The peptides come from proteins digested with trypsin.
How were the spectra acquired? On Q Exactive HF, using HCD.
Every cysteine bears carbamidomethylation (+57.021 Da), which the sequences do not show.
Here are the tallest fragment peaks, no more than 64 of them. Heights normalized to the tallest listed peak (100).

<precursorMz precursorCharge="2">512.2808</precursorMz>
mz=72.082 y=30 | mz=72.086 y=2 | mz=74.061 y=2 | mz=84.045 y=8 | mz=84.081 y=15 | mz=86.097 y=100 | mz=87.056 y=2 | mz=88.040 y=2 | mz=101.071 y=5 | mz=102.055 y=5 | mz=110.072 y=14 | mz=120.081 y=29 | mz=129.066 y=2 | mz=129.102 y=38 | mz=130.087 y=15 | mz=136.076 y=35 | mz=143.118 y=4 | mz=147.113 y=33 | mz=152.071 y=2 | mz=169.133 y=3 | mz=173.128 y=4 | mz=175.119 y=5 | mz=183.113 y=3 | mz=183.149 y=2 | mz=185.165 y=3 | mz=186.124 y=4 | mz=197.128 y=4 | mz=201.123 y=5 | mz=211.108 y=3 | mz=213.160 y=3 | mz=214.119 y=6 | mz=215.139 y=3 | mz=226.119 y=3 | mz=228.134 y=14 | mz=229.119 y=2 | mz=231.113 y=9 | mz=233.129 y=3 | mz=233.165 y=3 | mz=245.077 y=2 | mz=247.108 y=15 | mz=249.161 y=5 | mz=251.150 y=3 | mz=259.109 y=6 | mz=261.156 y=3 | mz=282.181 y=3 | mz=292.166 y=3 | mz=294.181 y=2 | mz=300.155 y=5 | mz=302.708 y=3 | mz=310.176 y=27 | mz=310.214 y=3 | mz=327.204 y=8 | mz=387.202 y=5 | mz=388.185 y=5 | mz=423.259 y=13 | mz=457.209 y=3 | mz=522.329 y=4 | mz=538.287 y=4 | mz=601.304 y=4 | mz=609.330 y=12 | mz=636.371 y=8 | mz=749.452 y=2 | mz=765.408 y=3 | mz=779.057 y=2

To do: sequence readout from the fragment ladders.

With a charge of 2+, the precursor at m/z 512.2808 amounts to 1022.547 Da as a neutral molecule.

y ladder (C-terminus first), start = water + proton (19.018):
y1 147.113: +128.095 = K
y2 310.176: +163.063 = Y
y3 423.259: +113.083 = L/I
y4 522.329: +99.070 = V
y5 636.371: +114.042 = N
y6 749.452: +113.081 = L/I
Last y -> MH+ (whole peptide): 274.10 = a mass that would fit H + H

Here is the b series, read from the N-terminus and starting from a proton (1.007):
b ion 388.185: +387.178 = unidentified residues
b ion 601.304: +213.119 = a gap that fits G + R, or N + V (order open)
From: last b ion; to: whole peptide (MH+ - H2O); difference: 404.24 = unidentified residues

So far the sequence reads (274.10 Da)LNVLYK, with masses in place of the unread parts. Any L could be I.

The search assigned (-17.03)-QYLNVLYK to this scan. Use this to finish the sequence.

The gap of 274.10 is (-17.03)-QY, calculated 274.095.
The peptide's calculated mass is 1022.544 Da.

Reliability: 99%
Peak assignments:
Imm-V	72.082
a1	84.045
Imm-K-NH3	84.081
Imm-L/I	86.097
Imm-N	87.056
Imm-Q	101.071
y1-H2O	129.102
y1-NH3	130.087
Imm-Y	136.076
y1	147.113
internal-VL-CO	185.165
internal-NV-CO	186.124
internal-VL	213.160
internal-NV	214.119
internal-LN	228.134
a2	247.108
y2-H2O	292.166
y2	310.176
internal-LNV	327.204
b3	388.185
y3	423.259
y4	522.329
b5	601.304
y5	636.371
y6	749.452